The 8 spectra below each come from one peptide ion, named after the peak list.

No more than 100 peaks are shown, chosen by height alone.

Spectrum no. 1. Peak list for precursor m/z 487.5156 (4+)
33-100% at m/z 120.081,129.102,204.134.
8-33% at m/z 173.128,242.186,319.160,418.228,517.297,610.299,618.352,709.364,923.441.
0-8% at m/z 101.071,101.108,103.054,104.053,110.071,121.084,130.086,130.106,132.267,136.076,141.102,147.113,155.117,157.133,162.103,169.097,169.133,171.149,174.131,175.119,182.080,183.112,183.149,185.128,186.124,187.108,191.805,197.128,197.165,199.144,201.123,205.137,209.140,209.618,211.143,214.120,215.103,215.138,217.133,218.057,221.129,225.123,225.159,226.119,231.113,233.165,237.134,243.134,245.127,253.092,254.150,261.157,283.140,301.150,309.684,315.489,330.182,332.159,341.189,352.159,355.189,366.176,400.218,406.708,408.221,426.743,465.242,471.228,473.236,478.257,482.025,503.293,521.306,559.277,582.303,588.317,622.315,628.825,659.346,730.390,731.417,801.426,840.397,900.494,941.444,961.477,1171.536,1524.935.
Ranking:
1. IKPFIDHVMTFSIVDGK | 0.90
Mass error: -0.1 ppm
Source protein: Ribosome biogenesis protein (DASC09_023790, A0AAV5QKU2)
Order taken from the database: I1-K2, P3-I13
Peaks accounted for:
immonium K: 101.108
immonium M: 104.053
immonium H: 110.071
immonium F: 120.081
immonium F isotope: 121.084
y1-H2O: 129.102
y1-NH3: 130.086
y1-H2O isotope: 130.106
y1: 147.113
y2-H2O: 186.124
y2-NH3: 187.108
y2: 204.134
y2 isotope: 205.137
y4²⁺: 209.618
b2-NH3: 225.159
b2: 242.186
y3-H2O: 301.150
y3: 319.160
internal DHV: 352.159
internal IDH: 366.176
y4-H2O: 400.218
y4: 418.228
internal IDHV: 465.242
internal PFID: 473.236
internal PFIDH: 610.299
internal PFIDHV: 709.364

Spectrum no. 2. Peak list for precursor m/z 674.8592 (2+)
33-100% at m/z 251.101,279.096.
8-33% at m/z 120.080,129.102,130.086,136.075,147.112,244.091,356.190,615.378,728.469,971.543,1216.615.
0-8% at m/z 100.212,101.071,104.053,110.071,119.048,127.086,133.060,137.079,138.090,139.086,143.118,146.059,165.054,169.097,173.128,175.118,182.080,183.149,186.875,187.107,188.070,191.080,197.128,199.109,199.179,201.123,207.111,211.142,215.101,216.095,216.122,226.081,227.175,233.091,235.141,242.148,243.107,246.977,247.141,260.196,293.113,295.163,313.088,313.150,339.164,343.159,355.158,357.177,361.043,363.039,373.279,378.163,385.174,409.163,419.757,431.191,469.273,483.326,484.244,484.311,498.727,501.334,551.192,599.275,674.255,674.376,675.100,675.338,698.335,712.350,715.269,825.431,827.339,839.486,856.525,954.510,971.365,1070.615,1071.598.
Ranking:
1. DYVDQLNQILK | 0.99
Mass error: +0.3 ppm
Source protein: Mitogen-activated protein kinase (DASC09_025020, A0AAV5QKN1)
Order taken from the database: D1-Y2
Peaks accounted for:
immonium Q: 101.071
y1-H2O: 129.102
y1-NH3: 130.086
immonium Y: 136.075
immonium Y isotope: 137.079
y1: 147.112
internal VD-CO: 187.107
internal IL-CO: 199.179
internal VD: 215.101
internal DQ-CO: 216.095
internal IL: 227.175
internal QL: 242.148
internal NQ: 243.107
internal DQ: 244.091
a2: 251.101
y2: 260.196
b2: 279.096
internal VDQ: 343.159
internal QLN: 356.190
internal DQL: 357.177
y3: 373.279
b3: 378.163
internal LNQI: 469.273
y4-H2O: 483.326
y4-NH3: 484.311
y4: 501.334
y5: 615.378
y6: 728.469
y7-NH3: 839.486
y7: 856.525
y8: 971.543
y9: 1070.615

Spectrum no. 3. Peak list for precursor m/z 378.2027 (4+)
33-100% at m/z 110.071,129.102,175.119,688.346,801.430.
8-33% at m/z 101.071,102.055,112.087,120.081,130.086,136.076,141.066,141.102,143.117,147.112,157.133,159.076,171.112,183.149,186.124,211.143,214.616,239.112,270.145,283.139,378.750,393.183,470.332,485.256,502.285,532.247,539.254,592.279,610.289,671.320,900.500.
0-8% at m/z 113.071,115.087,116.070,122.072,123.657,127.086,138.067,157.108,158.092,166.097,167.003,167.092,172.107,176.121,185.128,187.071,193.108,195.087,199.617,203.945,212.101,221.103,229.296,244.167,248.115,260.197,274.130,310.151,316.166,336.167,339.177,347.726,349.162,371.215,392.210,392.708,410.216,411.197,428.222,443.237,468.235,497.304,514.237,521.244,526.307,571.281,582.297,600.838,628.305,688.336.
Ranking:
1. ATHTQAVLGENGRR | 0.99
Mass error: +0.6 ppm
Source protein: Small ribosomal subunit protein uS3 (DASC09_042380, A0AAV5QRY9)
Order taken from the database: A1-H3, G12-R13
Peaks accounted for:
immonium Q: 101.071
immonium E: 102.055
immonium H: 110.071
immonium R-NH3: 112.087
y3³⁺: 130.086
internal AV-CO: 143.117
y1-H2O: 157.108
y1-NH3: 158.092
internal GE-CO: 159.076
internal AV: 171.112
y1: 175.119
y1 isotope: 176.121
internal GE: 187.071
internal TH-H2O: 221.103
internal TH: 239.112
b3: 310.151
y5²⁺: 316.166
y6-NH3²⁺: 336.167
y3-NH3: 371.215
y7-H2O²⁺: 392.210
y7-NH3²⁺: 392.708
b4-H2O: 393.183
b4: 411.197
y4-NH3: 485.256
y4: 502.285
b5-H2O: 521.244
b5: 539.254
a6: 582.297
b6-H2O: 592.279
b6: 610.289
y6-NH3: 671.320
y6: 688.346
y7: 801.430
y8: 900.500

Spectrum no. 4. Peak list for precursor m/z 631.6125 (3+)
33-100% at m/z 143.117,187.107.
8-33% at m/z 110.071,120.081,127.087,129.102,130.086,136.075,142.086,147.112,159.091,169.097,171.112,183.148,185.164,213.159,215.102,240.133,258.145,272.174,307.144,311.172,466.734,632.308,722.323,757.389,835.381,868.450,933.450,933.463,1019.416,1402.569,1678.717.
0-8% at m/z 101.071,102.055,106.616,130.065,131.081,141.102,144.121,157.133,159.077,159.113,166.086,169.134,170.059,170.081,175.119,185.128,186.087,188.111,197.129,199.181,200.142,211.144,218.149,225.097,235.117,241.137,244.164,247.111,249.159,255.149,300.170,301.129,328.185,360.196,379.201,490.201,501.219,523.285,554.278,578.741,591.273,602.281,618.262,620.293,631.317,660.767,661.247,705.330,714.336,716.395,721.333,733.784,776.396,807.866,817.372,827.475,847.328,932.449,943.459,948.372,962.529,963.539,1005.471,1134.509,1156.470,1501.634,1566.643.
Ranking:
1. DVLVM[Oxidation]YHATWC[Carbamidomethyl]GHC[Carbamidomethyl]K | 0.99
Mass error: -0.6 ppm
Source protein: Protein disulfide-isomerase (DASC09_022380, A0AAV5QJF6)
Order taken from the database: D1-V2, M5-Y6, G12-H13
Peaks accounted for:
immonium H: 110.071
y1-H2O: 129.102
y1-NH3: 130.086
immonium Y: 136.075
y1: 147.112
immonium W: 159.091
a2: 187.107
a2 isotope: 188.111
b2: 215.102
y2: 307.144
b3: 328.185
internal LVM[Oxidation]: 360.196
y4: 501.219
y9²⁺: 578.741
y5: 661.247
y11²⁺: 733.784
y6: 847.328
y7: 948.372
y8: 1019.416
y9: 1156.470
y11-CH4SO: 1402.569
y12-CH4SO: 1501.634
y13: 1678.717

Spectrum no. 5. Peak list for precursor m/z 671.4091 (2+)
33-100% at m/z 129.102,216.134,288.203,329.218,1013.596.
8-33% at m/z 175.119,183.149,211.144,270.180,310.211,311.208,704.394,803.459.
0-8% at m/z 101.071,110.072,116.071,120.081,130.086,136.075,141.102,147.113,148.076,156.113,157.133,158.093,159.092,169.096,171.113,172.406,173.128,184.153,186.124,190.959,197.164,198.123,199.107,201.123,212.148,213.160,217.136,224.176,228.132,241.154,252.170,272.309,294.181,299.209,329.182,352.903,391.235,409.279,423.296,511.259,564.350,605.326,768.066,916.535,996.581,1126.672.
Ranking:
1. SKLPLVVTTDLR | 0.99
Mass error: +0.7 ppm
Source protein: Probable electron transfer flavoprotein subunit beta (DASC09_046680, A0AAV5QRD1)
Order taken from the database: S1-K2, T8-D10
Peaks accounted for:
y1-NH3: 158.093
internal VT-CO: 173.128
y1: 175.119
internal LP-CO: 183.149
internal LP-CO isotope: 184.153
b2-H2O: 198.123
b2-NH3: 199.107
internal VT: 201.123
internal LP: 211.144
internal LP isotope: 212.148
internal LV: 213.160
b2: 216.134
b2 isotope: 217.136
y2: 288.203
internal PLV: 310.211
b3-H2O: 311.208
b3: 329.218
internal PLVV: 409.279
internal LPLV: 423.296
y5: 605.326
y6: 704.394
y7: 803.459
y8: 916.535
y9-NH3: 996.581
y9: 1013.596
y10: 1126.672

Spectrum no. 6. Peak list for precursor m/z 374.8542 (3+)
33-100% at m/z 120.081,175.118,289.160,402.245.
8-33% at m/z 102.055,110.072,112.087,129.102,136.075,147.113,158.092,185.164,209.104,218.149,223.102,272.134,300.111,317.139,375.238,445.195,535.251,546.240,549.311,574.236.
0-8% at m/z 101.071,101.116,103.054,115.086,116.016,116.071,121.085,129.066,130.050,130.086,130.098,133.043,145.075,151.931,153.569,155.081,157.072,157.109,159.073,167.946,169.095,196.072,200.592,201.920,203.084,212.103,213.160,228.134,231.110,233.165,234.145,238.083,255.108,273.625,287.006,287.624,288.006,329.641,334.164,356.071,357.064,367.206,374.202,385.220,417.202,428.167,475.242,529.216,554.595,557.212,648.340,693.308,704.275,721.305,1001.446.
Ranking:
1. C[Carbamidomethyl]RQEFLNR | 0.99
Mass error: +0.7 ppm
Source protein: Ribosomal 60S subunit protein L21A (DASC09_054560, A0AAV5QUA8)
Order taken from the database: C1-R2
Peaks accounted for:
immonium Q: 101.071
immonium E: 102.055
immonium R-NH3: 112.087
immonium F: 120.081
immonium F isotope: 121.085
a1: 133.043
y1-H2O: 157.109
y1-NH3: 158.092
b2²⁺: 159.073
y1: 175.118
b3²⁺: 223.102
internal LN: 228.134
y2-NH3: 272.134
b4²⁺: 287.624
y2: 289.160
b2-NH3: 300.111
b2: 317.139
y3-NH3: 385.220
y3: 402.245
a3: 417.202
b3-NH3: 428.167
b3: 445.195
a4: 546.240
y4: 549.311
b4-NH3: 557.212
b4: 574.236
a5: 693.308
b5-NH3: 704.275
b5: 721.305

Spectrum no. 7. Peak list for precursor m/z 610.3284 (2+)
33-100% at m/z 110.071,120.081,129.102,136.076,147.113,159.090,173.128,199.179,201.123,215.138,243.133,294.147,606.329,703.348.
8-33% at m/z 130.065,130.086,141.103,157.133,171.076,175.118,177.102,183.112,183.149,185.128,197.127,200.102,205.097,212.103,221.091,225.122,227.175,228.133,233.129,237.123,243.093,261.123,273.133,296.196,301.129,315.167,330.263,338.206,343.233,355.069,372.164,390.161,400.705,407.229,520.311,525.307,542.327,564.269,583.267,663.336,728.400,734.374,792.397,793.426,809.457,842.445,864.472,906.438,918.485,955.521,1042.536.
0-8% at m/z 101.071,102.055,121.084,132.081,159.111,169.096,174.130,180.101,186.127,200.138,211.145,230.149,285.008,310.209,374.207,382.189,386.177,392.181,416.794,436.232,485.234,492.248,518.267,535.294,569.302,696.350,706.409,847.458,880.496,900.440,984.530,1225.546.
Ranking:
1. ISLNWAQIM[Oxidation]K | 0.99
Mass error: -0.7 ppm
Source protein: FACT complex subunit (DASC09_006630, A0AAV5QF15)
Order taken from the database: I1-S2
Peaks accounted for:
immonium Q: 101.071
y1-H2O: 129.102
y1-NH3: 130.086
y1: 147.113
immonium W: 159.090
a2: 173.128
a2 isotope: 174.130
b2-H2O: 183.112
b2: 201.123
y2-CH4SO: 230.149
y2: 294.147
b3-H2O: 296.196
internal SLN: 315.167
y3-CH4SO: 343.233
internal NWA: 372.164
internal WAQ: 386.177
y3: 407.229
y4-NH3: 518.267
y4: 535.294
y5-CH4SO: 542.327
y5: 606.329
y6: 792.397
y7-CH4SO: 842.445
y7: 906.438

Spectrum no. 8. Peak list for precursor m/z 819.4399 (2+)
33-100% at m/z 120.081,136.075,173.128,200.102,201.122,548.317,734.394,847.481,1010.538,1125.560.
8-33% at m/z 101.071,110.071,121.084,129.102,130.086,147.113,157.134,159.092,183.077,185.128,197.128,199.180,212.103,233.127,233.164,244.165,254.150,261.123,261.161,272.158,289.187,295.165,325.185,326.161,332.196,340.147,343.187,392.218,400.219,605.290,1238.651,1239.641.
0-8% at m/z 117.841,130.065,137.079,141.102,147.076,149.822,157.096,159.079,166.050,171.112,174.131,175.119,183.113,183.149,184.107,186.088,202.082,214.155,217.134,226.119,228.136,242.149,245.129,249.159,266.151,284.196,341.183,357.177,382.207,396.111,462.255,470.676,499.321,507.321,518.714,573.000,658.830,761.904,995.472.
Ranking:
1. SLAQLDYLWRPYL | 0.99
Mass error: +2.4 ppm
Source protein: Histone acetyltransferase (DASC09_045960, A0AAV5QRA5)
Order taken from the database: S1-L2, Y12-L13
Peaks accounted for:
immonium Q: 101.071
immonium Y: 136.075
immonium Y isotope: 137.079
internal LA-CO: 157.134
immonium W: 159.092
a2: 173.128
a2 isotope: 174.131
b2-H2O: 183.113
internal LA: 185.128
internal AQ: 200.102
b2: 201.122
internal QL-CO: 214.155
internal PY-CO: 233.127
internal QL: 242.149
a3: 244.165
b3-H2O: 254.150
internal PY: 261.123
b3: 272.158
y2: 295.165
internal WR: 343.187
internal QLD: 357.177
b4-H2O: 382.207
y3: 392.218
b4: 400.219
y4: 548.317
y5: 734.394
y6: 847.481
y7: 1010.538
y8: 1125.560
y9: 1238.651

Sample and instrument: The sample was sourced from Saccharomycopsis capsularis. Digest: trypsin. Instrument for these spectra: Q Exactive. Note that fragments of known charge are reported as if singly charged.